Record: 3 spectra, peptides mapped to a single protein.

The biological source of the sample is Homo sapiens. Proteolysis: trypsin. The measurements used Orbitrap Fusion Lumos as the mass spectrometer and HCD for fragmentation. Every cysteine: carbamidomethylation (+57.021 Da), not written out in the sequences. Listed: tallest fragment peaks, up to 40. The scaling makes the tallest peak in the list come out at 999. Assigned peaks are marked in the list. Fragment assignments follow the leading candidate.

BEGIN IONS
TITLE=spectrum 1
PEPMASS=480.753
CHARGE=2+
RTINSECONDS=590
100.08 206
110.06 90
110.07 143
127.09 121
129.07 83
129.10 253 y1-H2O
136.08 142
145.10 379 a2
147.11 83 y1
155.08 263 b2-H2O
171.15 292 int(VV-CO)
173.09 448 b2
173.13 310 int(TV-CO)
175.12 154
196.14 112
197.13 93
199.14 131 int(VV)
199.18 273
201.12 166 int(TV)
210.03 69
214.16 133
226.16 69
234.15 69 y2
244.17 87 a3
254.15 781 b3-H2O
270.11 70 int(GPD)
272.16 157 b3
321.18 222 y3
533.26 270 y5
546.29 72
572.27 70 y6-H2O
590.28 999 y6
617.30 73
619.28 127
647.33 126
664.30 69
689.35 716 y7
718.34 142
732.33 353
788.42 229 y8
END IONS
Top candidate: ATVVGPDSSK (99%)

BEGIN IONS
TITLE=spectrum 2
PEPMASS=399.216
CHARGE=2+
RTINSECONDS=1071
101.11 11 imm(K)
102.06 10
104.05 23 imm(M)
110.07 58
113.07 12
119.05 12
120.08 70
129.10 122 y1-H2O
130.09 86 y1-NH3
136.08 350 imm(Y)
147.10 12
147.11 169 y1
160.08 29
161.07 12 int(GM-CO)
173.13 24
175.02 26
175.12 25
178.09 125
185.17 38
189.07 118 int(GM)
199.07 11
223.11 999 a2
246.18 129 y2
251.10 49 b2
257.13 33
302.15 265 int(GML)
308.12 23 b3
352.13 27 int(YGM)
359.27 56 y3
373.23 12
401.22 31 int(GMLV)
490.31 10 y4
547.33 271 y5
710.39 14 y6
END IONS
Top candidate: SYGMLVK (99%)

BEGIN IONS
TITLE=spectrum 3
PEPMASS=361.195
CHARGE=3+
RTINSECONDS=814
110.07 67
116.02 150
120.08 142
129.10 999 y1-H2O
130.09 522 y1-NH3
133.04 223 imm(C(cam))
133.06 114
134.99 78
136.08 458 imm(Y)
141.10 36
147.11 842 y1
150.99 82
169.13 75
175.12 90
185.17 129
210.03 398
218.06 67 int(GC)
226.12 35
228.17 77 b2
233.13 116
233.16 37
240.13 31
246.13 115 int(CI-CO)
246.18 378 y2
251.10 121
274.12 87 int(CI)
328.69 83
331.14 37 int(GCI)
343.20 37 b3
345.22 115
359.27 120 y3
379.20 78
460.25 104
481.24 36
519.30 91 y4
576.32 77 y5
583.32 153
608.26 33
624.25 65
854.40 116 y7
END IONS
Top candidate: VKDYGCIVK (99%)

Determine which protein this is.
Protein RRP5 homolog (PDCD11, Q14690).